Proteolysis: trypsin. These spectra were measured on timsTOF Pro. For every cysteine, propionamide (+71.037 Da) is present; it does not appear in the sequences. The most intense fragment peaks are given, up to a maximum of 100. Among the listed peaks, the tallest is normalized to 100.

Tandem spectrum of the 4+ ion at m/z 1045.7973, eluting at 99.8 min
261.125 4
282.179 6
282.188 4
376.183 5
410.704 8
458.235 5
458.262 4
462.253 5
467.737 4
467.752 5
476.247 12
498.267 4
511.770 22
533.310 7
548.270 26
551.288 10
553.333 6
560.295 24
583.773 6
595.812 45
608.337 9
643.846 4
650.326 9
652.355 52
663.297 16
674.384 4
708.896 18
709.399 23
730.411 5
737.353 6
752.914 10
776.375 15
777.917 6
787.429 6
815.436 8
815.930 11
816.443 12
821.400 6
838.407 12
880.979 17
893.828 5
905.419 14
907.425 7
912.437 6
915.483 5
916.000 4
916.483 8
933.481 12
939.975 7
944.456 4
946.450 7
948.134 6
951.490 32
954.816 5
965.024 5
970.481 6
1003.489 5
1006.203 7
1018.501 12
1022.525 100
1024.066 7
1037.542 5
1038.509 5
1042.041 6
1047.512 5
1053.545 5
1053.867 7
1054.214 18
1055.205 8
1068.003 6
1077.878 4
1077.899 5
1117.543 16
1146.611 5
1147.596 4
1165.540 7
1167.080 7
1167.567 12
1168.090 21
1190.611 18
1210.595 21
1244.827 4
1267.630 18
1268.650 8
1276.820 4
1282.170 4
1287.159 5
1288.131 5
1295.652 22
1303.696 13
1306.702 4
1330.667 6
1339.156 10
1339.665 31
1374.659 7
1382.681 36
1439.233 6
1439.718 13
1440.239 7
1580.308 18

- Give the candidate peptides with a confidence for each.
  AVDHINSTIAPALISSGLSVVEQEKLDNLM[Oxidation]LELDGTENK
Assignment confidence: 0.99

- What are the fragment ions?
  548.270 is y5; 663.297 is y6; 776.375 is y7; 905.419 is y8; 1018.501 is y9; 1165.540 is y10; 1003.489 is y17 2+; 1068.003 is y18 2+; 1117.543 is y19 2+; 1167.080 is y20 2+; 1210.595 is y21 2+; 1295.652 is y23 2+; 1339.156 is y24 2+; 1382.681 is y25 2+; 1439.233 is y26 2+; 1053.545 is y29 3+; 650.326 is b6; 737.353 is b7; 838.407 is b8; 951.490 is b9; 476.247 is b9 2+; 1022.525 is b10; 511.770 is b10 2+; 560.295 is b11 2+; 1190.611 is b12; 595.812 is b12 2+; 1303.696 is b13; 652.355 is b13 2+; 708.896 is b14 2+; 880.979 is b18 2+; 1374.659 is y12-H2O; 1330.667 is y24-NH3 2+; 410.704 is b8-H2O 2+; 933.481 is b9-H2O; 467.737 is b9-NH3 2+; 551.288 is b11-H2O 2+; 643.846 is b13-NH3 2+; 815.436 is b17-H2O 2+; 815.930 is b17-NH3 2+; 915.483 is b19-H2O 2+; 965.024 is b20-H2O 2+; 261.125 is int(LM[Oxidation]); 282.179 is int(IAP); 709.399 is b14 2+ isotope; 1339.665 is y24 2+ isotope

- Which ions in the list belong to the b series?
  b6, b7, b8, b9, b10, b11, b12, b13, b14 and b18.

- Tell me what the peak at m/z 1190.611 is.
  m/z 1190.611 is labelled b12, which refers to the first 12 residues (AVDHINSTIAPA), charge 1+.

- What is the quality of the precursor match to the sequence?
  The error is +8.2 ppm relative to the theoretical m/z of 1045.7887.